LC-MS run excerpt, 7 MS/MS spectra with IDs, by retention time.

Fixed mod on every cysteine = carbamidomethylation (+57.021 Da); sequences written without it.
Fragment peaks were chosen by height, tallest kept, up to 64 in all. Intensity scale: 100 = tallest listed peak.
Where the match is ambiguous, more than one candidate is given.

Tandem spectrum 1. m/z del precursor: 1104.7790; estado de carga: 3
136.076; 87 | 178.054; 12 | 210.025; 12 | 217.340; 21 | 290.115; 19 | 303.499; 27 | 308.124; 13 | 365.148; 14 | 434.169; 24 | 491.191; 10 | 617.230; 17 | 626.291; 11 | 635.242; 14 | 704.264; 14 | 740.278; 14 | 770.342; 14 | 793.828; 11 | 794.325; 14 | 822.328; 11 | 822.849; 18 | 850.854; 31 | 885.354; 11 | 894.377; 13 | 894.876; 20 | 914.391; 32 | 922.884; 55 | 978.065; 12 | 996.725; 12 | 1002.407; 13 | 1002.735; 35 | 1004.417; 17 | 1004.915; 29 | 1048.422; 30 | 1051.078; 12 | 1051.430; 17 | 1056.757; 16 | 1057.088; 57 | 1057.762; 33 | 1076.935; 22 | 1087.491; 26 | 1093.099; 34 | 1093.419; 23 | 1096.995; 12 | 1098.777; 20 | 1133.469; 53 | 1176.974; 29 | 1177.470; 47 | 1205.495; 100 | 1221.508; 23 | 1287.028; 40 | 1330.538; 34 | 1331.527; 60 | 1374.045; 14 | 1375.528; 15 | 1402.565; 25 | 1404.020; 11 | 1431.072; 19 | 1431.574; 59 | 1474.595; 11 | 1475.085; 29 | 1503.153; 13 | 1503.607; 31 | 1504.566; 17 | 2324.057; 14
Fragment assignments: 626.291: y6, 770.342: y8, 914.391: y10, 1221.508: y13, 793.828: y18(2+), 822.328: y19(2+), 850.854: y20(2+), 894.377: y21(2+), 922.884: y22(2+), 1004.417: y23(2+), 1133.469: y27(2+), 1176.974: y28(2+), 1205.495: y29(2+), 1287.028: y30(2+), 1330.538: y31(2+), 1374.045: y32(2+), 1402.565: y33(2+), 1474.595: y35(2+), 1002.407: y36(3+), 1056.757: y37(3+), 308.124: b3, 365.148: b4, 740.278: b9, 1431.072: b35(2+), 290.115: b3-H2O, 434.169: b5-H2O, 491.191: b6-H2O, 635.242: b8-H2O, 885.354: b10-H2O, 1098.777: p-H2O(3+), 136.076: imm Y, 794.325: y18(2+)+i, 894.876: y21(2+)+i, 1002.735: y36(3+)+i, 1004.915: y23(2+)+i, 1177.470: y28(2+)+i, 1431.574: b35(2+)+i, 1475.085: y35(2+)+i
Proposed peptide: GSYGSGGSSYGSGGGSYGSGGGGGGHGSYGSGSSSGGYR
How sure: 0.99

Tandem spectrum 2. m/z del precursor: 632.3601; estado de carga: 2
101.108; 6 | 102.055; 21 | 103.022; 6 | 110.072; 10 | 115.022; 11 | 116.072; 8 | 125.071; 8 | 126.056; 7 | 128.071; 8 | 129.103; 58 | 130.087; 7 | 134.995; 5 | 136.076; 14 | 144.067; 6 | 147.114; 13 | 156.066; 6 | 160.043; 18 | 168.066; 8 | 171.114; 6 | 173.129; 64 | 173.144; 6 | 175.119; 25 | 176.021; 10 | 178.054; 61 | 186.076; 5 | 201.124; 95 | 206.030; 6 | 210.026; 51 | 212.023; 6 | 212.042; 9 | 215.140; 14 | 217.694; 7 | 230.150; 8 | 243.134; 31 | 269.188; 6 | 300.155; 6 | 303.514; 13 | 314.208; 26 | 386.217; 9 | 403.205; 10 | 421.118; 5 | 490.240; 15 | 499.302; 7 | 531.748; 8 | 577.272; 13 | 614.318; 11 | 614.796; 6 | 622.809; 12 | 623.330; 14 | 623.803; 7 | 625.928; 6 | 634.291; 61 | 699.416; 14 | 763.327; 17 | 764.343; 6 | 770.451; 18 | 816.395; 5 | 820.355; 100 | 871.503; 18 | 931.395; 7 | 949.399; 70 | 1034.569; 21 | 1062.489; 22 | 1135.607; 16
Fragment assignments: 175.119: y1, 386.217: y3, 499.302: y4, 699.416: y6, 770.451: y7, 871.503: y8, 1034.569: y9, 1135.607: y10, 230.150: b2, 101.108: a1, 136.076: imm Y
Proposed peptide: KTYTATVIPNR
How sure: 0.90
Another precursor seems to contribute: SLLEGEGSSGGGGR [z=2] - 201.124: b2, 314.208: b3, 403.205: y5, 490.240: y6, 577.272: y7, 634.291: y8, 820.355: y10, 949.399: y11, 1062.489: y12

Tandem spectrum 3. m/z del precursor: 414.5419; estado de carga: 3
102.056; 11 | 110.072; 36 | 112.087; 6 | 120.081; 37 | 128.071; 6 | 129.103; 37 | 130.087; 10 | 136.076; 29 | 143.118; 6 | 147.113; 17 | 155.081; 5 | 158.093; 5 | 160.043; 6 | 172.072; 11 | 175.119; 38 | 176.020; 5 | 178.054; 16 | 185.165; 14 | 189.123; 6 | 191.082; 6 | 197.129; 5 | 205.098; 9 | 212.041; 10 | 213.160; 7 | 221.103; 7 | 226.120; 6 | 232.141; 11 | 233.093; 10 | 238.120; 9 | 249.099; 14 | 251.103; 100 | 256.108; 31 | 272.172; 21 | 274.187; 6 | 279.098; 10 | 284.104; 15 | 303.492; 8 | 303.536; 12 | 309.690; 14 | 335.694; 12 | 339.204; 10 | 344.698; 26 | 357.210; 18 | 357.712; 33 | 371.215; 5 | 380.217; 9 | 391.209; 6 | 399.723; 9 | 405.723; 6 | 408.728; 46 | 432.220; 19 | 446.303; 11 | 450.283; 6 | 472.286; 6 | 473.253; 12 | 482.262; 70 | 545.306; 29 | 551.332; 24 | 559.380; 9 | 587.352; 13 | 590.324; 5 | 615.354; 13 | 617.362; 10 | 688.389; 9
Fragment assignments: 175.119: y1, 450.283: y3, 551.332: y4, 688.389: y5, 344.698: y5(2+), 380.217: y6(2+), 408.728: y7(2+), 482.262: y8(2+), 279.098: b2, 158.093: y1-NH3, 335.694: y5-H2O(2+), 371.215: y6-H2O(2+), 399.723: y7-H2O(2+), 473.253: y8-H2O(2+), 251.103: a2, 205.098: int(FG), 110.072: imm H, 112.087: imm R-NH3, 120.081: imm F, 136.076: imm Y
Proposed peptide: DYFGAHTFKR
How sure: 0.99

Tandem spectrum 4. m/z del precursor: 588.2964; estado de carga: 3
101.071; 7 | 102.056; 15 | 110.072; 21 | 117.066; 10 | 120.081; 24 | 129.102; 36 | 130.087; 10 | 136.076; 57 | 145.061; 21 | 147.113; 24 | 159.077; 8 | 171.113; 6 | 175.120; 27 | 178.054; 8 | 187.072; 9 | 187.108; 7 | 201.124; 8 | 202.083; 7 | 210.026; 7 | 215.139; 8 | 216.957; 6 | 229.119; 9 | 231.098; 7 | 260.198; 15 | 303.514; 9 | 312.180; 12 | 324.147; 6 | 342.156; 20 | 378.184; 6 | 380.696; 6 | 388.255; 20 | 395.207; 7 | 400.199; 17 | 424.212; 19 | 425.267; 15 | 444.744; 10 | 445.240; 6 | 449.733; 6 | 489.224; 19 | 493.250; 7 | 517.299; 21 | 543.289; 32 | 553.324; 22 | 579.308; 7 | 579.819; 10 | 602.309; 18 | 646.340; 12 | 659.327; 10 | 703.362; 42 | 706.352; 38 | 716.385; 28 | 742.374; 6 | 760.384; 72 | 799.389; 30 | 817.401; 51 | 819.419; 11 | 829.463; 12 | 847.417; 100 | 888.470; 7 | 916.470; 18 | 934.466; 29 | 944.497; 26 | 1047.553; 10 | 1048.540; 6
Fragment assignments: 147.113: y1, 260.198: y2, 388.255: y4, 517.299: y5, 646.340: y6, 703.362: y7, 847.417: y9, 424.212: y9(2+), 342.156: b3, 489.224: b4, 602.309: b5, 659.327: b6, 760.384: b7, 380.696: b7(2+), 817.401: b8, 916.470: b9, 129.102: y1-H2O, 130.087: y1-NH3, 324.147: b3-H2O, 742.374: b7-H2O, 799.389: b8-H2O, 400.199: b8-H2O(2+), 449.733: b9-H2O(2+), 493.250: b10-H2O(2+), 888.470: a9, 117.066: int(SG-CO), 145.061: int(SG), 159.077: int(GT), 171.113: int(IG), 187.072: int(GE), 187.108: int(VS), 202.083: int(SGG), 102.056: imm E, 110.072: imm H, 120.081: imm F
Proposed peptide: GFHFIGTGVSGGEEGALK
How sure: 0.99

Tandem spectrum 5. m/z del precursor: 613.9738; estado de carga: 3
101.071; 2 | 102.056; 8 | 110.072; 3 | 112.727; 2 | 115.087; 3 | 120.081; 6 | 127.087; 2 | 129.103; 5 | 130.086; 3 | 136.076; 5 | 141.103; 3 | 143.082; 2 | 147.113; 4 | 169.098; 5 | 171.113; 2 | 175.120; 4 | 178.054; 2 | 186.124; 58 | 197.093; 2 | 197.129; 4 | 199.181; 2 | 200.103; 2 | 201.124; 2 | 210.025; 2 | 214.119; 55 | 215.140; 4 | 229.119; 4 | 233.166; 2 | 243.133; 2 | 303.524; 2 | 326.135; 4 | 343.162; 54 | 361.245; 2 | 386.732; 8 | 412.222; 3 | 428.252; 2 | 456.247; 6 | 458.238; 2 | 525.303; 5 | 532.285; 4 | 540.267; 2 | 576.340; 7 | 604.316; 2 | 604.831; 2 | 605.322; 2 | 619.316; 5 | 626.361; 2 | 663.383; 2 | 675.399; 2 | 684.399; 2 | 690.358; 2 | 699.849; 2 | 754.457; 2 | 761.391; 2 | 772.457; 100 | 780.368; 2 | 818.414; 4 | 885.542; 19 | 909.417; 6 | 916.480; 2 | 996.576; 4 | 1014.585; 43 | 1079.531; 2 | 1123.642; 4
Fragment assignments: 175.120: y1, 532.285: y6, 619.316: y7, 690.358: y8, 761.391: y9, 818.414: y10, 780.368: b6, 909.417: b7, 1079.531: b9, 540.267: b9(2+), 458.238: y5-NH3, 102.056: imm E, 136.076: imm Y
Proposed peptide: RMTYLDEIGAASGAAASR
How sure: 0.90

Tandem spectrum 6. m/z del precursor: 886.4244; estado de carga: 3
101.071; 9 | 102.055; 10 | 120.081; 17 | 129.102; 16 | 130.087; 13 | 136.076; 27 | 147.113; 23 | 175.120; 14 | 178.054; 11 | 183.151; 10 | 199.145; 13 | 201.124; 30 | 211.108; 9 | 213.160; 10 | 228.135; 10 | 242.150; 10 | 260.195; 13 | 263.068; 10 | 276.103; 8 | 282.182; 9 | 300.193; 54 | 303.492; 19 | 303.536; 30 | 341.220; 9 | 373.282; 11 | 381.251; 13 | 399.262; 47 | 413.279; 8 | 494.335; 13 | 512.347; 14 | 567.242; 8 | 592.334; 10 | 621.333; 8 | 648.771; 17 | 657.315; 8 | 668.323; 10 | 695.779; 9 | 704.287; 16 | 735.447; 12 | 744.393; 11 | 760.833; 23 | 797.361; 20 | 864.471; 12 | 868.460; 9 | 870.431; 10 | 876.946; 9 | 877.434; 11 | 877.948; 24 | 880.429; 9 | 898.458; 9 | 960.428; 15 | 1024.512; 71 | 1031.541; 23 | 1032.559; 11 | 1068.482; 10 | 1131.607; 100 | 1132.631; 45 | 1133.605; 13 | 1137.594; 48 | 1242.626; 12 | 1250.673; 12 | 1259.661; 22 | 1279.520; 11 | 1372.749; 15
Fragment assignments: 147.113: y1, 260.195: y2, 373.282: y3, 735.447: y6, 864.471: y7, 1024.512: y8, 1137.594: y9, 1250.673: y10, 668.323: b6, 797.361: b7, 960.428: b8, 1279.520: b11, 704.287: b12(2+), 760.833: b13(2+), 129.102: y1-H2O, 130.087: y1-NH3, 1068.482: b10-CH4SO, 695.779: b12-NH3(2+), 880.429: p-H2O(3+), 101.071: imm Q, 102.055: imm E, 136.076: imm Y
Proposed peptide: M(ox)VHNGIEYGDM(ox)QLICEAYQLLK
How sure: 0.98

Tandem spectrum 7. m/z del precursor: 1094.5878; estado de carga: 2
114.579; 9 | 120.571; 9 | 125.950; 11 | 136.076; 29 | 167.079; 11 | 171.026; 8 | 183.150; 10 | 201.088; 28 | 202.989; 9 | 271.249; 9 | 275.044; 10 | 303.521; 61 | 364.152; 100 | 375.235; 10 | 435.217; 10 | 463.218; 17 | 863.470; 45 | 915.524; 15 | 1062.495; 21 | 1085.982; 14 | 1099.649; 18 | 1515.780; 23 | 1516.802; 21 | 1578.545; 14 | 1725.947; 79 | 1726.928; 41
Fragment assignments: 375.235: y3, 915.524: y8, 1099.649: y10, 1515.780: y14, 1725.947: y16, 863.470: y16(2+), 201.088: b2, 364.152: b3, 463.218: b4, 136.076: imm Y
Proposed peptide: AEYVPITDAEALDALQLLSR
How sure: 0.90

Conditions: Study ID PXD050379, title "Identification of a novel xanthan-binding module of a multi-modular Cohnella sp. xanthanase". Organism(s): Cohnella sp. The sample: strain: 56 VKM B-36720; genome: JAZDQE000000000; material: culture supernatant (secretome); extract: in-gel tryptic digest. Digestion of the proteins employed trypsin. Instrument: Q Exactive HF, HCD.